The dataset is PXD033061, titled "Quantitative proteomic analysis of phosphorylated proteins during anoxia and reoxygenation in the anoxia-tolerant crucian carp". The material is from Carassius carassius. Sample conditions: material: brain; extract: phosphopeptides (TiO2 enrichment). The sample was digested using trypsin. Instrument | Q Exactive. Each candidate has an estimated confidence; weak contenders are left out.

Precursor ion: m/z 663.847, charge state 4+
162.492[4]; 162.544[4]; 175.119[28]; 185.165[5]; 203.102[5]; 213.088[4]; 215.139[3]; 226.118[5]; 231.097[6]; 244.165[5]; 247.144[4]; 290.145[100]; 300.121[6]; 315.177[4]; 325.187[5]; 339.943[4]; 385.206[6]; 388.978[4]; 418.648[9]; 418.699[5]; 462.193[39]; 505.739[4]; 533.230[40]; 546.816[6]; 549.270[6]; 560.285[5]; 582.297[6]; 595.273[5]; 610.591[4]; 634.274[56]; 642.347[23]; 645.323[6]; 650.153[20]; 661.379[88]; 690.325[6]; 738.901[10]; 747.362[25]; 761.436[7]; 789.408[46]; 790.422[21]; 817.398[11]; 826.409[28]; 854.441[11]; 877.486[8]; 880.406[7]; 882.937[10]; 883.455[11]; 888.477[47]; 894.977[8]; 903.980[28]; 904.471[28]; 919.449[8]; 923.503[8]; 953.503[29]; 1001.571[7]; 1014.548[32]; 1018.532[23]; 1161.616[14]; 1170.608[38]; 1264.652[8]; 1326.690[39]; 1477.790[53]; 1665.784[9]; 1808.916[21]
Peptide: VGKDELFVLEQSHPQVVLTAGN(deam)DR (near certain)
Modified residues: deamidation on N22
Intensity explained: 58%
Bonds covered: 14 of 23
Neutral mass: 2651.359 Da
Matched peaks: 175.12 -> y(1) | 215.14 -> int(LT) | 226.12 -> int(PQ) | 247.14 -> int(FV) | 290.15 -> y(2) | 325.19 -> int(PQV) | 462.19 -> y(4) | 533.23 -> y(5) | 634.27 -> y(6) | 642.35 -> b(6) | 645.32 -> y(12)-H2O++ | 747.36 -> y(7) | 789.41 -> b(7) | 790.42 -> b(14)++ | 817.40 -> y(15)-H2O++ | 826.41 -> y(15)++ | 854.44 -> b(15)++ | 882.94 -> y(16)++ | 888.48 -> b(8) | 894.98 -> b(16)-H2O++ | 903.98 -> b(16)++ | 953.50 -> b(17)++ | 1001.57 -> b(9) | 1170.61 -> y(11) | 1326.69 -> prec++